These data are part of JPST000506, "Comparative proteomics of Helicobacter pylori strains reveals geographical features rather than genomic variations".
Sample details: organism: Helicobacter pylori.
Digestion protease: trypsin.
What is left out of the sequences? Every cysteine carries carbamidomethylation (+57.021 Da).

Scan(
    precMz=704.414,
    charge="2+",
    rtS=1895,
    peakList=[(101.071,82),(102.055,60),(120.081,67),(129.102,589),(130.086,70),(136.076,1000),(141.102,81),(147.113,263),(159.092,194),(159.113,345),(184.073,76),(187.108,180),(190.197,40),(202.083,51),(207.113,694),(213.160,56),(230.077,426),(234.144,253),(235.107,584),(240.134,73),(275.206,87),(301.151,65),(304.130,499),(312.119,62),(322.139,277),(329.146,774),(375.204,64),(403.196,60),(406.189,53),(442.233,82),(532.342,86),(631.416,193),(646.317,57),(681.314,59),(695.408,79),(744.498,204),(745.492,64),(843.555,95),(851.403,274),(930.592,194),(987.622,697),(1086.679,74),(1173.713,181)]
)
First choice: YASVGSVIVASVKK (99%)
Modified residues: none
Theoretical neutral mass: 1406.8133 Da
Matched intensity: 69%
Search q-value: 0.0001
Organism: Helicobacter pylori
Residues whose order the peaks leave open: Y1-A2, A10-V12
Assigned peaks: Y immonium (136.076) | y10 (987.622) | a2 (207.113) | y1-H2O (129.102) | b2 (235.107) | b3-H2O (304.130) | internal SV-CO (159.113) | b3 (322.139) | y1 (147.113) | y7 (744.498) | y9 (930.592) | y6 (631.416) | y12 (1173.713) | internal SV (187.108) | y8 (843.555) | y2 (275.206) | y5 (532.342) | p-H2O++ (695.408) | y11 (1086.679) | y1-NH3 (130.086) | b4-H2O (403.196) | b7-H2O (646.317) | internal VI (213.160)